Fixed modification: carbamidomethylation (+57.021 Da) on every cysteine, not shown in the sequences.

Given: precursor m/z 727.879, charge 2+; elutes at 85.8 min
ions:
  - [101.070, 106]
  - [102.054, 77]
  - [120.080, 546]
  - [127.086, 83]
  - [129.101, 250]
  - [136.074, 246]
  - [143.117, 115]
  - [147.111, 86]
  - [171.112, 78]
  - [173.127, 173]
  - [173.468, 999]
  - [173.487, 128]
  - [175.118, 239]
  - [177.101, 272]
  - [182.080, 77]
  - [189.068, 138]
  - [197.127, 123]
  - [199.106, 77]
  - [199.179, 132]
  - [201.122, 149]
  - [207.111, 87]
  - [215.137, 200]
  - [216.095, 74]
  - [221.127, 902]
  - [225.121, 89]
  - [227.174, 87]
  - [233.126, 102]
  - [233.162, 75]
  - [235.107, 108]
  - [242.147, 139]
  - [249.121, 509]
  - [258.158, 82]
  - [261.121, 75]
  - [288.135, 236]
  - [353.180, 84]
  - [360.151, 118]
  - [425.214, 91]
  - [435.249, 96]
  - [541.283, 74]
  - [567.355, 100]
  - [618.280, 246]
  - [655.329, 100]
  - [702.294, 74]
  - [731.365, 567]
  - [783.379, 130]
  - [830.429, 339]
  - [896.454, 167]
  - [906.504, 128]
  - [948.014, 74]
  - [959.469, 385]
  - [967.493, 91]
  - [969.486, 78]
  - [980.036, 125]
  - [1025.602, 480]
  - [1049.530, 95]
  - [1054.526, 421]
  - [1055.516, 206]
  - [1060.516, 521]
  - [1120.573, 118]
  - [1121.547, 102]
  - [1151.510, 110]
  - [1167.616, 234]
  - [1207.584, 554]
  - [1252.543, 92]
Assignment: GMVLSALQMVSYR
How sure: 0.99
Formula: C63H107N17O18S2
Calculated monoisotopic mass: 1453.7421 Da
Bond coverage: 9 of 12
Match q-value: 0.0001
Source protein: Collagen alpha-1(XII) chain (ROHU_008913, A0A498M2L1)
Protein positions: 2467-2479
Species: Labeo rohita
Observed mass: 1453.743 Da
Ion assignments: y1 175.118, y3 425.214, y5 655.329, y6 783.379, y7 896.454, y8 967.493, y9 1054.526, y10 1167.616, b2 189.068, b3 288.135, b6-18 541.283, imm(Q) 101.070, imm(Y) 136.074

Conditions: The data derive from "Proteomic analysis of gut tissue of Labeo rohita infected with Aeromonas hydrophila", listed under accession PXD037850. The sample material stems from Labeo rohita. The sample: material: intestine tissue; treatment: vehicle (PBS injection); time: 48 hours post infection. Digestion enzyme: trypsin. The instrument in this experiment was Orbitrap Fusion; ions were fragmented by HCD.